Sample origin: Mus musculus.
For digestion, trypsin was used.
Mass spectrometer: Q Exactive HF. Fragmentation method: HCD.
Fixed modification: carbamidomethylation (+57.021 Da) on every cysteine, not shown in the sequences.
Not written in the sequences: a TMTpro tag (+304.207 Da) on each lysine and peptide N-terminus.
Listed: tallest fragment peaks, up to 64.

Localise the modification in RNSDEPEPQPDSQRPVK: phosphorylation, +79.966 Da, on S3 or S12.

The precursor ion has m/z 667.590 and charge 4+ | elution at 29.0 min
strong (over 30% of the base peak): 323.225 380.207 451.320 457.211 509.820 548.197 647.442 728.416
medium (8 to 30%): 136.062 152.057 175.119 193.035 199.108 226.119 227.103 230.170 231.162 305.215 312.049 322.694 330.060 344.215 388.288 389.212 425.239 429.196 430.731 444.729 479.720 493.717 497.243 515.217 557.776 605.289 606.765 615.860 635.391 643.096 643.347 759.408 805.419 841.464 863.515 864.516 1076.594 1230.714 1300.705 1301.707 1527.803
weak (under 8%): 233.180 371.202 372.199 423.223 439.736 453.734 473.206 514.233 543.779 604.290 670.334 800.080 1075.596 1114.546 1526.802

Fits S3, not S12: y6++ at 509.820, y8++ at 615.860 and y10++ at 728.416. site: S3 | peptide: RNS(ph)DEPEPQPDSQRPVK.

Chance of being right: 99%
Identified fragments:
* 199.108 = internal-EP-CO
* 226.119 = internal-PQ
* 227.103 = internal-EP
* 231.162 = b1++
* 305.215 = whole tag
* 322.694 = b3-H3PO4++
* 372.199 = internal-SQR
* 380.207 = b4-H3PO4++
* 429.196 = b4++
* 444.729 = b5-H3PO4++
* 451.320 = y1
* 493.717 = b5++
* 509.820 = y6++
* 557.776 = b7-H3PO4++
* 606.765 = b7++
* 615.860 = y8++
* 643.096 = prec-H3PO4++++
* 643.347 = prec-H3PO4++++ isotope
* 647.442 = y3
* 670.334 = b9-H3PO4++
* 728.416 = y10++
* 759.408 = b4-H3PO4
* 841.464 = y12++
* 1114.546 = b7-H3PO4
* 1230.714 = y8